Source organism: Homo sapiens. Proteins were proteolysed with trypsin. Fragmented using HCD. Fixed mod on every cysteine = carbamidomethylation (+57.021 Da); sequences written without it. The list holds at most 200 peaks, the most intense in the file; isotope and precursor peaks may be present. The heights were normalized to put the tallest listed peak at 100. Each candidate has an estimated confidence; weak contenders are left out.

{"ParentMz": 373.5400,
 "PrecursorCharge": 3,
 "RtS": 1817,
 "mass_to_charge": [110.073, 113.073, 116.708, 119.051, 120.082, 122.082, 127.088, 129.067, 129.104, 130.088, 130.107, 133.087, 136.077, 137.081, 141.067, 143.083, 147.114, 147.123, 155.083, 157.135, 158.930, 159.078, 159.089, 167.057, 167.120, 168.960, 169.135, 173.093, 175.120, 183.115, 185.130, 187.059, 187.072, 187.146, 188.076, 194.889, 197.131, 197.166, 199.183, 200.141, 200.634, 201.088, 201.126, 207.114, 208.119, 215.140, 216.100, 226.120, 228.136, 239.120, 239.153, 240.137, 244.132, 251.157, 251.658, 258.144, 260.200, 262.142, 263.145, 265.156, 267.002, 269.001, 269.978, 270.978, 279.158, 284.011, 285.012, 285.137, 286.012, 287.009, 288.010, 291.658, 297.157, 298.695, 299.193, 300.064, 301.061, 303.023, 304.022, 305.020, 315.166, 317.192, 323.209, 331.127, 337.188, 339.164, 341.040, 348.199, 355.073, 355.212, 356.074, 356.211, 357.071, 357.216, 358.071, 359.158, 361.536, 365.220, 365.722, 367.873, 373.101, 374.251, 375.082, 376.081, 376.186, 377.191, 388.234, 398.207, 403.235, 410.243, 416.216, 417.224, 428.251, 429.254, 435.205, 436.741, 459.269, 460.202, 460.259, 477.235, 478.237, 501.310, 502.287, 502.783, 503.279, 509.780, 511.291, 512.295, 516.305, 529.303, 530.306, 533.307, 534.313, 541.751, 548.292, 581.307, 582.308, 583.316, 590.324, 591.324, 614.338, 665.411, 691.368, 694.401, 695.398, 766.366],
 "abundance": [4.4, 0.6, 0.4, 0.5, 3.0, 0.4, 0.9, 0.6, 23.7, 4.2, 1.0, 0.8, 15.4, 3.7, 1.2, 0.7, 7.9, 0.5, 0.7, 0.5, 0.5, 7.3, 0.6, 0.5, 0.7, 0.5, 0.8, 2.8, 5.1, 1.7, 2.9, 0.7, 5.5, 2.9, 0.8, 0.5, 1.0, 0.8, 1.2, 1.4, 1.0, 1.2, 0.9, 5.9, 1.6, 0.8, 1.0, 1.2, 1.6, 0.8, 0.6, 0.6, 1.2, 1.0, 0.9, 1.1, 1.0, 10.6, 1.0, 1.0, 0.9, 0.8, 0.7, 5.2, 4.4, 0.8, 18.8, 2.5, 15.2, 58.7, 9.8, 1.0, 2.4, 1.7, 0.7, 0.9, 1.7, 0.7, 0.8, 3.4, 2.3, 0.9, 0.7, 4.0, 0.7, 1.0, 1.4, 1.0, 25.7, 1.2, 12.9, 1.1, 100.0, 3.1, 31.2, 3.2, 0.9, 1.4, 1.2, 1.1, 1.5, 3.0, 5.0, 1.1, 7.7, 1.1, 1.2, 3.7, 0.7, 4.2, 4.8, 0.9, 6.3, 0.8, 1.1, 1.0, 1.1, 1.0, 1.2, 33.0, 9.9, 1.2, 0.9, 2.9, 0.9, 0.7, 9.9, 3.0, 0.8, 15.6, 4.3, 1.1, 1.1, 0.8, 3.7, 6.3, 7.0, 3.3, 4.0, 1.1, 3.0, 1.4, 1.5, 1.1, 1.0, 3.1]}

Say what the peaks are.
129.104 (y1-H2O), 130.088 (y1-NH3), 130.107 (y1-H2O M+1), 147.114 (y1), 159.078 (a2), 187.072 (b2), 188.076 (b2 M+1), 239.120 (y4^2), 244.132 (y2-H2O), 262.142 (y2), 263.145 (y2 M+1), 265.156 (b5^2), 297.157 (b3-H2O), 315.166 (b3), 331.127 (int. TND), 357.216 (int. N(deam)KI), 359.158 (y3-NH3), 376.186 (y3), 377.191 (y3 M+1), 410.243 (b4-H2O), 428.251 (b4), 429.254 (b4 M+1), 477.235 (y4), 478.237 (y4 M+1), 501.310 (a5), 511.291 (b5-H2O), 512.295 (b5-H2O M+1), 529.303 (b5), 530.306 (b5 M+1), 590.324 (y5), 591.324 (y5 M+1), 691.368 (y6)

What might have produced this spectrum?
AN(deam)KITITNDK 0.99

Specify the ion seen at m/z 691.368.
The signal at m/z 691.368 corresponds to y6, namely the last 6 residues (TITNDK), charge 1+.